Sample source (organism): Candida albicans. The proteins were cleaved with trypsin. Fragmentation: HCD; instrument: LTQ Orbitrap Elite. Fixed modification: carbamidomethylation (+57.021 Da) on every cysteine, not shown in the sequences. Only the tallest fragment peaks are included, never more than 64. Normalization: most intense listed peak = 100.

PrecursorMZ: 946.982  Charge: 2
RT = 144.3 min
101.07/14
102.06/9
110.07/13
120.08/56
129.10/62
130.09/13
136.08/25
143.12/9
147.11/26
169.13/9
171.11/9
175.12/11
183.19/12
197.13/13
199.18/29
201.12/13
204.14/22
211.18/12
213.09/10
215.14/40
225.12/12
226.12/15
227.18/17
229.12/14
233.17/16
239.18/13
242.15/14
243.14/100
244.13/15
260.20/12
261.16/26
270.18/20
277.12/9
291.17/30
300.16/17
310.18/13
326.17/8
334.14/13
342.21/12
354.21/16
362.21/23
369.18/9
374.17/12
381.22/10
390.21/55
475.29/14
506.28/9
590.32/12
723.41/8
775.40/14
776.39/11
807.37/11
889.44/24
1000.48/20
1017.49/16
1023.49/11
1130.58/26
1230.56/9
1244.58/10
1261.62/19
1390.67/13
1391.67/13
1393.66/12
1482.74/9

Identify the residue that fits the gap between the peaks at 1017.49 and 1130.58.
Gap of 113.09 observed, consistent with residue mass 113.08 for leucine or isoleucine (L/I).

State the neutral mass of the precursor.
1891.949 Da, which is the difference m/z − 1.00728 multiplied by 2.

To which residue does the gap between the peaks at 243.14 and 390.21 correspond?
Measured gap 147.07 versus residue mass 147.07: a match to phenylalanine (F).

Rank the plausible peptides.
LEFLEMLQNGQDLASGK - 99%

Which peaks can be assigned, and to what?
101.07 imm. Q, 102.06 imm. E, 120.08 imm. F, 129.10 y_1-H2O, 130.09 y_1-NH3, 147.11 y_1, 201.12 int(DL-CO), 204.14 y_2, 215.14 a_2, 225.12 b_2-H2O, 229.12 int(DL), 233.17 int(FL-CO), 242.15 int(LQ), 243.14 b_2, 261.16 int(FL), 277.12 int(EF), 291.17 y_3, 300.16 int(DLA), 362.21 y_4, 374.17 int(LEM), 390.21 b_3, 475.29 y_5, 590.32 y_6, 775.40 y_8, 889.44 y_9, 1000.48 y_10-NH3, 1017.49 y_10, 1130.58 y_11, 1261.62 y_12, 1390.67 y_13, 1391.67 y_13+i

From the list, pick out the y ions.
y1, y2, y3, y4, y5, y6, y8, y9, y10, y11, y12 and y13.

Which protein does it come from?
Uncharacterized protein (EMF1, A0A1D8PQ33), residues 255 to 271.

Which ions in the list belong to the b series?
b2 and b3.

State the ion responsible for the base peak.
m/z 243.14 is assigned as b_2, that is, the first 2 residues (LE), charge 1+.